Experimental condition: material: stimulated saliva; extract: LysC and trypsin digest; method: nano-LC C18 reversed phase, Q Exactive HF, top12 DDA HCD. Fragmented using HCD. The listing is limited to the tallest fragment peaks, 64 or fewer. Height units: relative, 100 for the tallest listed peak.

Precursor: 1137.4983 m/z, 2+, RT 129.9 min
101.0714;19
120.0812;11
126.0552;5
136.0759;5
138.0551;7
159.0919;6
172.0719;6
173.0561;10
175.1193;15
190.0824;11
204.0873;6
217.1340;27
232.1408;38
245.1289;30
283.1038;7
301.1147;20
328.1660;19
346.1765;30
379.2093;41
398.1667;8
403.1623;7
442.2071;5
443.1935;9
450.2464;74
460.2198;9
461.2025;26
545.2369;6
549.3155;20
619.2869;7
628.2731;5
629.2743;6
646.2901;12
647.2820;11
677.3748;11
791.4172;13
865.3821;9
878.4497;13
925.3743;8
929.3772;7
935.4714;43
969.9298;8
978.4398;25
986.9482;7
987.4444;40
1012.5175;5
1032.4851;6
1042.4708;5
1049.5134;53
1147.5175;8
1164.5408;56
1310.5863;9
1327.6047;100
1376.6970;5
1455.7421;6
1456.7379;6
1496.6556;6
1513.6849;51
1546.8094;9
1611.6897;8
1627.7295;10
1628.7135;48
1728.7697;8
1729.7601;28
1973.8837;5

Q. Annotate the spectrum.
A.
175.1193 → y1 +R
232.1408 → y2 +G
379.2093 → y3 +F
450.2464 → y4 +A
549.3155 → y5 +V
677.3748 → y6 +Q
791.4172 → y7 +N
878.4497 → y8 +S
935.4714 → y9 +G
1049.5134 → y10 +N
1164.5408 → y11 +D
1327.6047 → y12 +Y
1513.6849 → y13 +W
1628.7135 → y14 +N(+0.98)
1729.7601 → y15 +T
865.3821 → y15²⁺
1973.8837 → y17 +PF
987.4444 → y17²⁺
173.0561 → b2 +DG
301.1147 → b3 +Q
398.1667 → b4 +P
545.2369 → b5 +F
646.2901 → b6 +T
1032.4851 → y10-NH3
1147.5175 → y11-NH3
1310.5863 → y12-NH3
1496.6556 → y13-NH3
1611.6897 → y14-NH3
978.4398 → y17-H2O²⁺
1042.4708 → y18-H2O²⁺
283.1038 → b3-H2O
628.2731 → b6-H2O
929.3772 → b8-H2O
172.0719 → internal NG
217.1340 → internal PF-CO
245.1289 → internal PF
328.1660 → internal PFT-H2O
346.1765 → internal PFT
403.1623 → internal TN(+0.98)W
461.2025 → internal PFTN(+0.98)
647.2820 → internal PFTN(+0.98)W
101.0714 → Imm-Q
120.0812 → Imm-F
136.0759 → Imm-Y
159.0919 → Imm-W

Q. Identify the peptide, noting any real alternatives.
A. DGQPFTN(+0.98)WYDNGSNQVAFGR, 99%

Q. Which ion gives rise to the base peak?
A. m/z 1327.6047: y12, the last 12 residues (YDNGSNQVAFGR), charge 1+.